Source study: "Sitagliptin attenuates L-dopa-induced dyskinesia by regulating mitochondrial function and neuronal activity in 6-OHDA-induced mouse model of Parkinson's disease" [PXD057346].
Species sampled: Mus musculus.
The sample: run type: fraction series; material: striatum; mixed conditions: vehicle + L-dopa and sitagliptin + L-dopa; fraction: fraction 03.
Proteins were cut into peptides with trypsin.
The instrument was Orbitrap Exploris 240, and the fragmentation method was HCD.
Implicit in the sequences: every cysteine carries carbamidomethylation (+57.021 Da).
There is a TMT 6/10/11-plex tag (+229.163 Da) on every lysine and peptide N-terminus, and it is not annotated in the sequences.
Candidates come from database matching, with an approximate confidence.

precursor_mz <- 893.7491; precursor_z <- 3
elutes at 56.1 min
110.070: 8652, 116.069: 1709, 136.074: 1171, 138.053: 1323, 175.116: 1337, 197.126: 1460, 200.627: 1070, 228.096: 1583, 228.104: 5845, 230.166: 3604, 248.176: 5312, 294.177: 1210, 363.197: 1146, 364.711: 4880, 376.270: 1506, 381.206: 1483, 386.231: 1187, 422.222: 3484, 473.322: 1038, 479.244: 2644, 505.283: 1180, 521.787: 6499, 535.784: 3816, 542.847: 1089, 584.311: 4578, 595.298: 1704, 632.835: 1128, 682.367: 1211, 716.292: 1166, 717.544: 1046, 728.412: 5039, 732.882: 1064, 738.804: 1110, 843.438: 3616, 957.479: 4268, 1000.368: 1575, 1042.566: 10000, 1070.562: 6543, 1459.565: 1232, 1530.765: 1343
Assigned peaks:
- 116.069: y1
- 728.412: b4
- 364.711: b4++
- 843.438: b5
- 422.222: b5++
- 957.479: b7
- 479.244: b7++
- 1070.562: b8
- 535.784: b8++
- 584.311: b9++
- 632.835: b10++
- 682.367: b11++
- 1042.566: a8
- 197.126: int PV
- 294.177: int PPV
- 381.206: int PPVS
- 595.298: int PPVSVD
- 110.070: immonium H
- 230.166: tag ion
Proposed sequence: RLNDN(+0.98)GGLPPVSVDTEESHDSNP
Conf.: 90%
Modifications: deamidation on N5 | Molecular formula: C108[13C]4H176N31[15N]O44 | Protein: Neuronal-specific septin-3 (Septin3, Q9Z1S5) | Organism: Mus musculus | Measured neutral mass: 2678.225 Da | Residues whose order the peaks leave open: R1-D4, S12-N22